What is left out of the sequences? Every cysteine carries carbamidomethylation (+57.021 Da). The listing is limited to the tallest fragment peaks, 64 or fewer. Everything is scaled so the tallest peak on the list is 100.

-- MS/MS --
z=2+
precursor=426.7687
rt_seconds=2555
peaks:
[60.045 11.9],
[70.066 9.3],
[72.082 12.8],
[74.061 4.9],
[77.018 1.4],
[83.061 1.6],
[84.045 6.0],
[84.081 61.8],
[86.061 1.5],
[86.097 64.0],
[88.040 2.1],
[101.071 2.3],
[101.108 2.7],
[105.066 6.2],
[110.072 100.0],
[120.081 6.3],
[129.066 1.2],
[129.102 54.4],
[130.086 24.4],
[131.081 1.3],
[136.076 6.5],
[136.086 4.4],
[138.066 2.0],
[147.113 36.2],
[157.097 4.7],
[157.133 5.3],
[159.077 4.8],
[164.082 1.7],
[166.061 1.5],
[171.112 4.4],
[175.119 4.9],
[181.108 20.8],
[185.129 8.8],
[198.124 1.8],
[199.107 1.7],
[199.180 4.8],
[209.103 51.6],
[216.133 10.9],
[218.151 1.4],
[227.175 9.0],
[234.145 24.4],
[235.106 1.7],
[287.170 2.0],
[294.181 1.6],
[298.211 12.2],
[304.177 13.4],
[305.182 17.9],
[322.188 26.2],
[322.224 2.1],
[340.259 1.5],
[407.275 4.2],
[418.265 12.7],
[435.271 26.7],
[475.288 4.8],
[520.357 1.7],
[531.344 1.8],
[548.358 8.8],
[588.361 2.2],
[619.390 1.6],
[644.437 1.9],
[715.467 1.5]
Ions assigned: 60.045 = imm. S, 84.081 = imm. K-NH3, 86.097 = imm. L/I, 101.108 = imm. K, 110.072 = imm. H, 129.102 = y1-H2O, 130.086 = y1-NH3, 131.081 = int. AS-CO, 147.113 = y1, 157.133 = int. AI-CO, 159.077 = int. AS, 181.108 = a2, 185.129 = int. AI, 199.180 = int. II-CO, 209.103 = b2, 216.133 = y2-H2O, 227.175 = int. II, 234.145 = y2, 287.170 = y3-H2O, 298.211 = int. AII, 304.177 = b3-H2O, 305.182 = y3, 322.188 = b3, 340.259 = int. III, 407.275 = a4, 418.265 = y4, 435.271 = b4, 520.357 = a5, 531.344 = y5, 548.358 = b5, 619.390 = b6, 644.437 = y6, 715.467 = y7
Rank 1: HAIIIASK - firm
Theoretical neutral mass: 851.5229 Da; Share of listed intensity explained: 86%; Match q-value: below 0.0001

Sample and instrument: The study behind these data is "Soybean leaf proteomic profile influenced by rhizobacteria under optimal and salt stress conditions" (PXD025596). The sample originates from Glycine max. Sample details: material: leaf; setting: growth chamber, vermiculite; time: 28 days after planting. enzyme=trypsin. Mass spectrometer: Q Exactive HF.